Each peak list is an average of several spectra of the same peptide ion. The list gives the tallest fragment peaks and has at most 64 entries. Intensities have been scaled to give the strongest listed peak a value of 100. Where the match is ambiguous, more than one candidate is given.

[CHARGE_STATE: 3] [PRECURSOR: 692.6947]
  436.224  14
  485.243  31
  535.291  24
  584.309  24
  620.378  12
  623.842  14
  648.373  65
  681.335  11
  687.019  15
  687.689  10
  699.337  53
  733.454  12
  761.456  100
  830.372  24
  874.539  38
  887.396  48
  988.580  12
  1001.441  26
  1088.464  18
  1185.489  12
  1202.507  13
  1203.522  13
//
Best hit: GVAHAVLLLNSNGMDVFYR
Confidence: 99%
Formula: C93H146N26O26S | Explained intensity: 94% | Backbone bonds with an ion: 12 of 18
Peak annotations: 436.224 (b5), 485.243 (y3), 535.291 (b6), 584.309 (y4), 620.378 (a7), 623.842 (b13++), 648.373 (b7), 699.337 (y5), 733.454 (a8), 761.456 (b8), 830.372 (y6), 874.539 (b9), 887.396 (y7), 988.580 (b10), 1001.441 (y8), 1088.464 (y9), 1185.489 (y10-NH3), 1202.507 (y10), 1203.522 (y10 isotope)

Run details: Sampled organism(s): Zea mays. Fragmentation: CID.